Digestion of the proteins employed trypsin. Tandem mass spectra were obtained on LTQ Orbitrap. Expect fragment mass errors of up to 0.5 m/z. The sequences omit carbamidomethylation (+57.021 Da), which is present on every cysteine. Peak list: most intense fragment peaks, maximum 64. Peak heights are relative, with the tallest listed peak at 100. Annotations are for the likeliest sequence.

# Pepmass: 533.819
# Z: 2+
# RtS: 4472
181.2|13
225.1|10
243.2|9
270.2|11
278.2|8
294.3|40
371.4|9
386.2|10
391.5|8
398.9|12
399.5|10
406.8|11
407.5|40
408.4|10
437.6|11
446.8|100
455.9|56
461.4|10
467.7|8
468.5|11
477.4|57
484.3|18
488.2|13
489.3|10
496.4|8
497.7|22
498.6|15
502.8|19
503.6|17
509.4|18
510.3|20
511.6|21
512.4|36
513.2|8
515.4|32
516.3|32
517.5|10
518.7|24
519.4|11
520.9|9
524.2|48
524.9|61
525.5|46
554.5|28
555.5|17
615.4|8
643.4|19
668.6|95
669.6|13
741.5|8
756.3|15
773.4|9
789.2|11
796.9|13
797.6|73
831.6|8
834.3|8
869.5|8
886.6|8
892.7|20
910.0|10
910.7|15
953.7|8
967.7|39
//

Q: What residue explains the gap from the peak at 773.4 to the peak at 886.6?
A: Subtraction gives 113.2, which matches the residue mass of leucine or isoleucine (L/I) (113.1).

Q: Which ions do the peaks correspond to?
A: 181.2 y1; 270.2 b3; 294.3 y2; 399.5 y6^2 or b4; 407.5 y3; 408.4 y3 M+1; 455.9 y7^2; 496.4 b5-17; 513.2 b5; 524.9 p-18^2; 554.5 y4; 643.4 b6-17; 668.6 y5; 669.6 y5 M+1; 773.4 b7; 797.6 y6; 869.5 b8-17; 886.6 b8; 892.7 y7-18; 910.7 y7; 967.7 y8

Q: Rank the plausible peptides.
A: VGLENFLLR[Label:13C(6)] - 99%

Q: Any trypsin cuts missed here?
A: No missed sites.

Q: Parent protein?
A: Sorting nexin-4 (Snx4, Q91YJ2), residues 156 to 164; the same sequence is also encoded elsewhere (other genes: 1).

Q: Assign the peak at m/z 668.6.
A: m/z 668.6 is due to y5, that is, the last 5 residues (NFLLR), charge 1+.

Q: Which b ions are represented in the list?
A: b3, b5, b7 and b8.